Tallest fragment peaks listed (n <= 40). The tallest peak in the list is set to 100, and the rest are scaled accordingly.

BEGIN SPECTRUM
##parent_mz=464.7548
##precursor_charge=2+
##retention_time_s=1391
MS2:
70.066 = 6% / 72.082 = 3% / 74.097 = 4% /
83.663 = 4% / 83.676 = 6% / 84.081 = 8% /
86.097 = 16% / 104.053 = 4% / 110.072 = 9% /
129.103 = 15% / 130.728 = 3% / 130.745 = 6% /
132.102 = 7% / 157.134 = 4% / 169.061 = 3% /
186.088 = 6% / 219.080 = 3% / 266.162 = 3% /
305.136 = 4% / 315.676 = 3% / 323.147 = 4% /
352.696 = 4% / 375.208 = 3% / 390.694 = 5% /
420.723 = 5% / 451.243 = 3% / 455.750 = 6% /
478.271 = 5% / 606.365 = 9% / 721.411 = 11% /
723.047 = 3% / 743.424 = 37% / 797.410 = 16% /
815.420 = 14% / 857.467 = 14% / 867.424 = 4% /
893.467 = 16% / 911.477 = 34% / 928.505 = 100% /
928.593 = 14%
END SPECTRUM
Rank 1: ANHKKSML
Certainty: 0.99
Molecular formula: C39H69N13O11S
Precursor mass error: -1.0 ppm
Bonds covered: 5 of 7
Organism: Homo sapiens
Order not fixed by the main ion series: K5-M7
Annotated peaks: 928.505 is precursor, 743.424 is y6, 86.097 is imm L/I, 797.410 is b7, 857.467 is y7, 606.365 is y5, 110.072 is imm H, 84.081 is imm K-NH3, 132.102 is y1, 455.750 is precursor-H2O++, 186.088 is b2, 478.271 is y4, 420.723 is y7-NH3++, 390.694 is b7-NH3++, 323.147 is b3, 104.053 is imm M, 305.136 is b3-H2O, 169.061 is b2-NH3, 451.243 is b4

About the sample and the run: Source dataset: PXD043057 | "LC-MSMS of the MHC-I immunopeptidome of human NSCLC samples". Species sampled: Homo sapiens. Sample details: material: lung tumor tissue; clinical group: non-small cell lung carcinoma; extract: MHC class I immunoprecipitation (W6/32), eluted peptides. The analysis was done without digesting the sample with a protease. MS instrument: orbitrap.